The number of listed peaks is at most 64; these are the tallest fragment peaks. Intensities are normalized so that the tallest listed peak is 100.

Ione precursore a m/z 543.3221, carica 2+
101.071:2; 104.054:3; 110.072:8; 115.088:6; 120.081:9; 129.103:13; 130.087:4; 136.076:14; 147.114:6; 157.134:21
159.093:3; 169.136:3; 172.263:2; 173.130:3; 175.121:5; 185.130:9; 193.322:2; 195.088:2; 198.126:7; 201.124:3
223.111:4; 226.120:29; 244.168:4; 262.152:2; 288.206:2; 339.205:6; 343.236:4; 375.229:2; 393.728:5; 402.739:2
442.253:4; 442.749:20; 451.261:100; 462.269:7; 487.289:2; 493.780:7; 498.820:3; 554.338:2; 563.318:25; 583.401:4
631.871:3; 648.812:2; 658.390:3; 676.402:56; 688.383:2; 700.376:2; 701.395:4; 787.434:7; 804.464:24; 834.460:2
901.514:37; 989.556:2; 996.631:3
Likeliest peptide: ALPQLTSLSR - very strong, 99%
Matched intensity: 74%
Backbone bonds with an ion: 7 of 9
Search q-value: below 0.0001
Taxon: Acididesulfobacillus acetoxydans
Neutral mass: 1084.630 Da
Fragment matches: {"y8^2": 451.26, "y6": 676.40, "y8": 901.51, "internal PQ": 226.12, "y5": 563.32, "y7": 804.46, "a2": 157.13, "y8-NH3^2": 442.75, "b2": 185.13, "y7-NH3": 787.43, "y4": 462.27, "internal PQ-CO": 198.13, "internal LPQ": 339.21, "y7-H2O^2": 393.73, "y1": 175.12, "y8-H2O^2": 442.25, "internal SL-CO": 173.13, "y6-H2O": 658.39, "internal SL": 201.12, "y7^2": 402.74, "y2": 262.15, "Imm-Q": 101.07}

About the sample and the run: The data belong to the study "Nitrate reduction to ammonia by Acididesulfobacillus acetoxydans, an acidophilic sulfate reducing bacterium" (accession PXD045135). This sample is of Acididesulfobacillus acetoxydans origin. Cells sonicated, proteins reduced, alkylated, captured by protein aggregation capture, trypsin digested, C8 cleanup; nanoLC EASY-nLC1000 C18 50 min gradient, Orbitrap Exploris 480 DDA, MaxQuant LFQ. Recorded for this sample: strain: DSM 29876; material: cells; medium: anoxic basal medium with glycerol and yeast extract; time: mid-exponential phase; treatment: sulfate as electron acceptor (20 mM sulfate). The digestion used trypsin. Fragmentation was carried out by HCD, with Orbitrap Exploris 480 as the instrument.